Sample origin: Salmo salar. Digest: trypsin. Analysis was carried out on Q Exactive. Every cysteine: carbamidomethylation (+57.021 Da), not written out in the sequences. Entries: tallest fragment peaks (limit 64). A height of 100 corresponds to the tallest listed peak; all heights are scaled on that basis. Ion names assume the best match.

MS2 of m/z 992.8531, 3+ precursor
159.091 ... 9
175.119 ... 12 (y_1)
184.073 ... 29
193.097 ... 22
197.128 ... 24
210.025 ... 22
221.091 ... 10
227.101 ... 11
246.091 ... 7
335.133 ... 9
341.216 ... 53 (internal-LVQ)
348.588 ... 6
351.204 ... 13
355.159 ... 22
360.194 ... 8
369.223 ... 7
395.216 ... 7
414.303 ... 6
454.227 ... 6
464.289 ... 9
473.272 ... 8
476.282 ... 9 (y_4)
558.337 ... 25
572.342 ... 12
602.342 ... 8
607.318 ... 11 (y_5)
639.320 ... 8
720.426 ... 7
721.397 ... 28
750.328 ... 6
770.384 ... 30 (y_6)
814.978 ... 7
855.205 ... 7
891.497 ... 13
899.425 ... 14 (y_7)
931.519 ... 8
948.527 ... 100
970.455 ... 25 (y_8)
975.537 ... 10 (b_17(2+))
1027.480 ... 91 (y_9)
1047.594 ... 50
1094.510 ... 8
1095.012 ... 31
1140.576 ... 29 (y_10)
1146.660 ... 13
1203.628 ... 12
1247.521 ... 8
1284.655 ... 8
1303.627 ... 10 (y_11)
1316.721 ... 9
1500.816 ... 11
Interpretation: TQKLVQLPTTTDSFLYLGAEYMSTIR (probable)
PTMs: none
Formula: C134H214N32O42S
Calculated mass: 2975.5314 Da
Share of listed intensity explained: 32%
Observed mass: 2975.537 Da
Specificity: one end was not made by the enzyme
Residues whose order the peaks leave open: T1-L15, S23-I25